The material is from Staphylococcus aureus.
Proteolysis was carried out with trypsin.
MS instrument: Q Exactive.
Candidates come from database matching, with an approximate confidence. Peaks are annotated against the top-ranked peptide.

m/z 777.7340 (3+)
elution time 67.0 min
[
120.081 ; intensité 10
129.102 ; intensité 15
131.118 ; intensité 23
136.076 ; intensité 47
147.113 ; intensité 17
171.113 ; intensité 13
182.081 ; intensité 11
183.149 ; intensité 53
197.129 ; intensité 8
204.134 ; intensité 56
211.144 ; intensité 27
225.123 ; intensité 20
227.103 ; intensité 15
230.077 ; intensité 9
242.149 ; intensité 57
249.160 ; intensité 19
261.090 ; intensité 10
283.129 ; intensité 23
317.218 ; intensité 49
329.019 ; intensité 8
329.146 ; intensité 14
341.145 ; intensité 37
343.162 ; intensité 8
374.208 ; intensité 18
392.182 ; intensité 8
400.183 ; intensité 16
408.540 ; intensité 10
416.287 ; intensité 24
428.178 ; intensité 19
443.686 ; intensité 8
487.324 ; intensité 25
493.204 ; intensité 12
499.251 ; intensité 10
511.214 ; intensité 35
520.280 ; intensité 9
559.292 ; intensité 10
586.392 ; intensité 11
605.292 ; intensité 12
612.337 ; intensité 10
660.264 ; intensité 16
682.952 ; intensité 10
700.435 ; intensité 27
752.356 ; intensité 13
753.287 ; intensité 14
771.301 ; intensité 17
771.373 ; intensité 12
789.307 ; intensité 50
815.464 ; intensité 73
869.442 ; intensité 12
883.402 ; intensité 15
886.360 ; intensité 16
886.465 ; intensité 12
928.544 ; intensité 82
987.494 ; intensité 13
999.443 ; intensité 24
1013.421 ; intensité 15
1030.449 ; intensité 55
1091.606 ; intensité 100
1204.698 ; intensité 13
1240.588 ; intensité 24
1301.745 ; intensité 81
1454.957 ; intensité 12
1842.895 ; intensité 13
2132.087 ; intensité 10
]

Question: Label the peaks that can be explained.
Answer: {"y10+": 1091.606, "y9+": 928.544, "y12+": 1301.745, "y8+": 815.464, "b2+": 242.149, "y2+": 204.134, "b9+": 1030.449, "int PI-CO": 183.149, "y3+": 317.218, "immonium Y": 136.076, "int PEN": 341.145, "y7+": 700.435, "int PI": 211.144, "y5+": 487.324, "b11+": 1240.588, "y4+": 416.287, "b2-NH3+": 225.123, "int PENS": 428.178, "int PIY": 374.208, "y1+": 147.113, "int PENSTM": 660.264, "int DNVA": 400.183, "y1-H2O+": 129.102, "int PE": 227.103, "b8-H2O+": 883.402, "b9-NH3+": 1013.421, "int DNV": 329.146, "y11+": 1204.698, "b7-H2O+": 752.356, "int VA": 171.113, "y6+": 586.392, "int ME": 261.090, "int DN": 230.077, "int LDN": 343.162, "int YLD": 392.182}

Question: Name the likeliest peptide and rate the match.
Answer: LQPENSTMEPIYLDNVAVIGK, 99%

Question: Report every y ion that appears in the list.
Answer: y1, y2, y3, y4, y5, y6, y7, y8, y9, y10, y11 and y12.

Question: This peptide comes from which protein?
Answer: LexA repressor (lexA, P65819), residues 179 to 199.

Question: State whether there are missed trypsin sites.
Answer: No missed sites.

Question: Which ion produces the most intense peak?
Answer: That's y10+ at m/z 1091.606, in other words the last 10 residues (YLDNVAVIGK), charge 1+.